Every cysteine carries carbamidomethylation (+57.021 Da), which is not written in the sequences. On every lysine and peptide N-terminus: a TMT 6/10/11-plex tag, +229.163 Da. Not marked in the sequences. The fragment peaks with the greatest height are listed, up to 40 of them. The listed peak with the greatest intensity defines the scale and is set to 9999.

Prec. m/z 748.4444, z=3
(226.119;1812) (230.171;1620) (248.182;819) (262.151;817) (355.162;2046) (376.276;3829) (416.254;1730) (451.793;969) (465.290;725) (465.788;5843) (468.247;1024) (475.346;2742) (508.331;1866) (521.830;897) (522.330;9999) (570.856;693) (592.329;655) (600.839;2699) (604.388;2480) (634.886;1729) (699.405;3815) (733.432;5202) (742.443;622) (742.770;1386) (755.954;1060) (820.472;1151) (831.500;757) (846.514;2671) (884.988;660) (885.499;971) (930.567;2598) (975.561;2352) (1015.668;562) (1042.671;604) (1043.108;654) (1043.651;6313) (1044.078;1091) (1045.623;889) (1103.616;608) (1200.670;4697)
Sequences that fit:
1. DKEVIPQEIEEVK 0.99
Modified residues: only the fixed ones | Formula: C92[13C]12H174N19[15N]3O31 | Theoretical neutral mass: 2242.3029 Da | Neutral mass: 2242.311 Da | Order taken from the database: D1-E3
Fragment ions: 226.119 is int PQ, 230.171 is intact tag, 355.162 is int PQE, 376.276 is y1+, 416.254 is b3++, 465.788 is b4++, 468.247 is int IPQE, 475.346 is y2+, 522.330 is b5++, 570.856 is b6++, 592.329 is y8-NH3++, 600.839 is y8++, 604.388 is y3+, 634.886 is b7++, 699.405 is b8++, 733.432 is y4+, 742.443 is precursor-H2O+++, 742.770 is precursor-NH3+++, 755.954 is b9++, 820.472 is b10++, 831.500 is b3+, 846.514 is y5+, 884.988 is b11++, 930.567 is b4+, 975.561 is y6+, 1043.651 is b5+, 1103.616 is y7+, 1200.670 is y8+

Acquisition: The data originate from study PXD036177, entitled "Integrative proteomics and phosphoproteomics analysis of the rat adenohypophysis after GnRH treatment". Sample from Rattus norvegicus. Sample details: material: adenohypophysis; multiplexed conditions: negative control and GnRH (gonadorelin) treated. The protease here was trypsin. The mass spectrometer used was Q Exactive HF, with HCD as the fragmentation method.